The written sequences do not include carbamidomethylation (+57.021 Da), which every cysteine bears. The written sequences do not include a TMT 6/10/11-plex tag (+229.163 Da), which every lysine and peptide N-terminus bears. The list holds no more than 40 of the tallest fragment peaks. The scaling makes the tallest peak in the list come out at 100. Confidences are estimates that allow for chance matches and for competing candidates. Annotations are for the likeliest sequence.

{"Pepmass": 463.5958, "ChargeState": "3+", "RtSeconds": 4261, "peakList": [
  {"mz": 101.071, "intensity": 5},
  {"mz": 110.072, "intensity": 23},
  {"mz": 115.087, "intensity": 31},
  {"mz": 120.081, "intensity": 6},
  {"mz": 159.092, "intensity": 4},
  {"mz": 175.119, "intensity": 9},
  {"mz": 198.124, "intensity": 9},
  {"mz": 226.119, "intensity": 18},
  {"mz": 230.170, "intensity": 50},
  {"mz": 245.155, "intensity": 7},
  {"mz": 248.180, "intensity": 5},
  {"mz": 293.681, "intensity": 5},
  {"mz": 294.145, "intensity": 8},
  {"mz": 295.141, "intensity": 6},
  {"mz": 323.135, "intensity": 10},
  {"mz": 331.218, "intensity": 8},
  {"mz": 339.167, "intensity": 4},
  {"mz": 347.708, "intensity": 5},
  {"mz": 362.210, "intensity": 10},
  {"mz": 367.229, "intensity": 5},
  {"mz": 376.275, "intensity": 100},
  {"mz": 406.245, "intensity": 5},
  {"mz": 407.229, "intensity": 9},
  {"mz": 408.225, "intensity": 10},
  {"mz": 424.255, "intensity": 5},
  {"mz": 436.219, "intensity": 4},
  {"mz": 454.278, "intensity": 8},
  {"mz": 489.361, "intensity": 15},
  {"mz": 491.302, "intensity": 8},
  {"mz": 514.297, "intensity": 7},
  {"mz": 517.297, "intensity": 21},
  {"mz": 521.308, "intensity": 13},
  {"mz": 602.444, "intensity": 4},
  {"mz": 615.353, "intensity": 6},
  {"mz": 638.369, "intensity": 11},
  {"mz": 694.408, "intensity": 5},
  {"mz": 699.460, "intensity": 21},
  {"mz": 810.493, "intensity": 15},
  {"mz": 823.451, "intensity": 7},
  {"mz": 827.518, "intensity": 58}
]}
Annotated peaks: 376.275 (y1); 491.302 (y2); 638.369 (y3); 331.218 (b1); 517.297 (b2); 110.072 (immonium H); 120.081 (immonium F); 159.092 (immonium W); 230.170 (cleaved tag)
ID: TWPHFDK
Posterior probability: 98%
Calculated monoisotopic mass: 1387.7654 Da; Intensity explained: 41%; Bond coverage: 5 of 6; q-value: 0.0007; Protein: Peptidoglycan recognition protein 1 (PGLYRP2, E1BH94); Location: 556-562; Precursor neutral mass: 1387.766 Da; Residues the ladder does not order: P3-H4

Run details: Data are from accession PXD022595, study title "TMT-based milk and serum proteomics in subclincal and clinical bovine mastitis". Sampled organism(s): Bos taurus. Experimental condition: material: serum. Digestion of the proteins employed trypsin. Measurements were performed with Q Exactive as the instrument.